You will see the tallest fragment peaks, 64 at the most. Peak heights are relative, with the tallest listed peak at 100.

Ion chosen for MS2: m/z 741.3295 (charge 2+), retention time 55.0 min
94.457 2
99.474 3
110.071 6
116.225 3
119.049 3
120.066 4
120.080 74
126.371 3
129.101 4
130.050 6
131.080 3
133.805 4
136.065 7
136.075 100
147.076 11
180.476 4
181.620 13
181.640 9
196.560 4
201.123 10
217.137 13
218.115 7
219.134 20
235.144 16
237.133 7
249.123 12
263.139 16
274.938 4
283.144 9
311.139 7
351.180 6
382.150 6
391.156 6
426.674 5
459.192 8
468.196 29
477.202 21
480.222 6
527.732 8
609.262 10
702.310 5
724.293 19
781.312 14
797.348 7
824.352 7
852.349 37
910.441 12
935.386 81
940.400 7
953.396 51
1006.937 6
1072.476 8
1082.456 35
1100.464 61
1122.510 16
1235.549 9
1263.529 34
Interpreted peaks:
ion	m/z
y1	120.066
y2	219.134
b2	237.133
b3	351.180
b4	480.222
b5	609.262
b6	724.293
b7	781.312
b7^2	391.156
b8	852.349
b8^2	426.674
b9	953.396
b9^2	477.202
b10	1100.464
b11	1263.529
y2-H2O	201.123
b7-H2O^2	382.150
b9-H2O	935.386
b9-H2O^2	468.196
b10-H2O	1082.456
a8	824.352
a10	1072.476
internal-YV-CO	235.144
internal-TF	249.123
internal-YV	263.139
internal-FY-CO	283.144
internal-FY	311.139
Imm-H	110.071
Imm-F	120.080
Imm-Y	136.075
Match: HVNEEDGATFYVT (0.99)
Modified residues: none; Molecular formula: C65H92N16O24; Calculated mass: 1480.6470 Da; Mass error: -1.7 ppm; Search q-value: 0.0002; Measured neutral mass: 1480.644 Da; Specificity: one end was not made by the enzyme; Order taken from the database: H1-V2

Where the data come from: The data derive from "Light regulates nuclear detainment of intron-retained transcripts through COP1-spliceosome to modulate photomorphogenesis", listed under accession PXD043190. Sample organism: Arabidopsis thaliana. The sample: genotype: DCS2 overexpression (YFP tag); treatment: immunoprecipitation bait DCS2 (YFP tag). Proteins were proteolysed with trypsin. The mass spectrometer used was Orbitrap Fusion, with HCD as the fragmentation method.